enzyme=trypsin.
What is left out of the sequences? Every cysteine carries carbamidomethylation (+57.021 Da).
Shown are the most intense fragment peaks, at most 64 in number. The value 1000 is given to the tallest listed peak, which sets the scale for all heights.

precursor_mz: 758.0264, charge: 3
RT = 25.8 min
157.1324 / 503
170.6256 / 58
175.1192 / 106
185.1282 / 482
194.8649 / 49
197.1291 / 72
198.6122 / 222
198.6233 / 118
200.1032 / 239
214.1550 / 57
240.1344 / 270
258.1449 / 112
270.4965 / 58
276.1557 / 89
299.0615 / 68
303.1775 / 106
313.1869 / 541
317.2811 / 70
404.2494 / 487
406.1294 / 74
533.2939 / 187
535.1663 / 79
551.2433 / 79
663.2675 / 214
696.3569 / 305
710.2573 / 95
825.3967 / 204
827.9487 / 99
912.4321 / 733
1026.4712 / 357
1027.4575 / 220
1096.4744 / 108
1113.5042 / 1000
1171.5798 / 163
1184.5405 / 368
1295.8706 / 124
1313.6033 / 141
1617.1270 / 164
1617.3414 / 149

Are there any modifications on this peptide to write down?
The answer is yes: oxidation on M8.

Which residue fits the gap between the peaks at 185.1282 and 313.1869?
The separation is 128.0587, consistent with glutamine (Q) at residue mass 128.0586.

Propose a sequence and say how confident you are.
IAQIKEEM(+15.99)EASNSEYEKEK
Certainty: 0.99
Not ruled out: n/a

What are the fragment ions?
276.1557 = y2; 404.2494 = y3; 533.2939 = y4; 696.3569 = y5; 825.3967 = y6; 912.4321 = y7; 1026.4712 = y8; 1113.5042 = y9; 1184.5405 = y10; 185.1282 = b2; 313.1869 = b3; 258.1449 = y2-H2O; 1096.4744 = y9-NH3; 157.1324 = a2; 200.1032 = internal-AQ; 406.1294 = internal-EEM(+15.99); 535.1663 = internal-EEM(+15.99)E

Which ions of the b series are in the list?
b2 and b3.

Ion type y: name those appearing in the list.
y2, y3, y4, y5, y6, y7, y8, y9 and y10.

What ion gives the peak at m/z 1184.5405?
m/z 1184.5405 is labelled y10, which refers to the last 10 residues (ASNSEYEKEK), charge 1+.